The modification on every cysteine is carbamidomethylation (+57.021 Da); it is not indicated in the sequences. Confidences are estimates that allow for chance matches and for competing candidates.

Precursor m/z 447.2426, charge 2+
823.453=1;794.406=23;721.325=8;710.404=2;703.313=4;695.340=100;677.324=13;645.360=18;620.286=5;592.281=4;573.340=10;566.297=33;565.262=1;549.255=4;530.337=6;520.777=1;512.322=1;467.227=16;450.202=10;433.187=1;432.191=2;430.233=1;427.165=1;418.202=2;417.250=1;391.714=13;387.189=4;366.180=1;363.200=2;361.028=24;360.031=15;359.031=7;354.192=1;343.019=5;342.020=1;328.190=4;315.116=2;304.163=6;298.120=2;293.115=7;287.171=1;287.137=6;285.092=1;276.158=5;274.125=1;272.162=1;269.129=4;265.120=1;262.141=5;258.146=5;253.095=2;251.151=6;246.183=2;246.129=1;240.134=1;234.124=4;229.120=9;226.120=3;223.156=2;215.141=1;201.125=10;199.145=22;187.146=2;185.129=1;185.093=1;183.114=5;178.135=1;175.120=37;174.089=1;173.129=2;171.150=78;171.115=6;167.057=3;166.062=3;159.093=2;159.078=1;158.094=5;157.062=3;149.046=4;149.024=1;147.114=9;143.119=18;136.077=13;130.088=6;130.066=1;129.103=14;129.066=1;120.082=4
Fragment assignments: 175.120 -> y1 +R; 304.163 -> y2 +E; 467.227 -> y3 +Y; 566.297 -> y4 +V; 695.340 -> y5 +E; 794.406 -> y6 +V; 199.145 -> b2 +VV; 328.190 -> b3 +E; 158.094 -> y1-NH3; 287.137 -> y2-NH3; 450.202 -> y3-NH3; 677.324 -> y5-H2O; 171.150 -> a2; 201.125 -> internal-VE-CO; 229.120 -> internal-VE; 265.120 -> internal-YE-CO; 293.115 -> internal-YE; 136.077 -> Y immonium
Candidate: VVEVYER
Chance of being right: 0.99
Runners-up: none close
Modified residues: none
Formula: C40H64N10O13
Calculated mass: 892.4654 Da
Precursor error: +5.8 ppm
Measured neutral mass: 892.471 Da
Residues whose order the peaks leave open: none

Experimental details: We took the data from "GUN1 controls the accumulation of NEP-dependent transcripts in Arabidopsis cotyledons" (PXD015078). The origin of the sample is Arabidopsis thaliana. Conditions of this sample: strain: Col-0; genotype: wild type; material: seedlings (cotyledons); treatment: lincomycin; time: 6 days after sowing; extract: soluble protein fraction. The proteins were cleaved with trypsin. Acquired on Q Exactive.